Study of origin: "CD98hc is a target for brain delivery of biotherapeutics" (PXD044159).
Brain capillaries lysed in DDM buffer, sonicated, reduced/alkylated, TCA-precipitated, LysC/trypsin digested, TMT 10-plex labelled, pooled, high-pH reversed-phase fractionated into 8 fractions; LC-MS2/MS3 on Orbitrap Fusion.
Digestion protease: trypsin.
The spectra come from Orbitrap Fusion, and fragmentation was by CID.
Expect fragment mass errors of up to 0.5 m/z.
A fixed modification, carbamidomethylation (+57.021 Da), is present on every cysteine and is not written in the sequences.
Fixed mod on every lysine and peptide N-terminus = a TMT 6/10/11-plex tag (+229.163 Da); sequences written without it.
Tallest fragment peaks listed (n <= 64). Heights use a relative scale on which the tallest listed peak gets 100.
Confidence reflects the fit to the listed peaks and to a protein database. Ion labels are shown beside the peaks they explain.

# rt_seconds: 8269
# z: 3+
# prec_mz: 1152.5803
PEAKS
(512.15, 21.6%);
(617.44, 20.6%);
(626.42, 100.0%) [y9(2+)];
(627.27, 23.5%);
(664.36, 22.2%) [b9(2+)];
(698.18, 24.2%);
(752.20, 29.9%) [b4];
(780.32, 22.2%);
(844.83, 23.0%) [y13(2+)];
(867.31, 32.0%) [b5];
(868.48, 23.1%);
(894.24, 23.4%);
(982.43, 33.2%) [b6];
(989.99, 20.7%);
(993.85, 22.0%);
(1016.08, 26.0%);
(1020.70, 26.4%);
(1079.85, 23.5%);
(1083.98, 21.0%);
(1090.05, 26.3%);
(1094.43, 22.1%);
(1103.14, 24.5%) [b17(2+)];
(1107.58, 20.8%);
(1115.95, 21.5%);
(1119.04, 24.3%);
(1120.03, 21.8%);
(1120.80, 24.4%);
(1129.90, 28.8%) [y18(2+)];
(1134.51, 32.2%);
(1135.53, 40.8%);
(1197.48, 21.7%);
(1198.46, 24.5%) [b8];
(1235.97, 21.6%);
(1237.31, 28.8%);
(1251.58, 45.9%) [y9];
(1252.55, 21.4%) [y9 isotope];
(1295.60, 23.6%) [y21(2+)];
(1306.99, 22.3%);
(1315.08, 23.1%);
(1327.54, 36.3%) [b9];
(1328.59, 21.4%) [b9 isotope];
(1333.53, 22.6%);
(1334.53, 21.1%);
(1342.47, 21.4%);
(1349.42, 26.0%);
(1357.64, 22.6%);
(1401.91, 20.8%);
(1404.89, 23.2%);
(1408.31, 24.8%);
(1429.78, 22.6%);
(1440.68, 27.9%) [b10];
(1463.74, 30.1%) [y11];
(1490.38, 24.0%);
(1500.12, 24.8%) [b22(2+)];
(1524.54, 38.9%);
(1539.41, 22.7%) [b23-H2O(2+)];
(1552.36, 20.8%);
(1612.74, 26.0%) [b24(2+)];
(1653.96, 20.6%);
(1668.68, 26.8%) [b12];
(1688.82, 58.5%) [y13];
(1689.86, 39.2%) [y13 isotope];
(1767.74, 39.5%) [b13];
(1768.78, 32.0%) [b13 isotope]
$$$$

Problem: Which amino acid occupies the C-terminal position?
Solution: Arginine (R).

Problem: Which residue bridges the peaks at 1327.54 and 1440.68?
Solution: A difference of 113.14 is observed; it matches leucine or isoleucine (L/I), residue mass 113.08.

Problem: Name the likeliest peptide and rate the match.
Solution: EFFVDDSEEIVEVPQPDPNQPKPEGR
Confidence in the match: 0.99

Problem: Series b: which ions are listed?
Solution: b4, b5, b6, b8, b9, b10, b12, b13, b17, b22 and b24.

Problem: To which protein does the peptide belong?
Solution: Disco-interacting protein 2 homolog B (DIP2B, Q9P265), residues 294 to 319.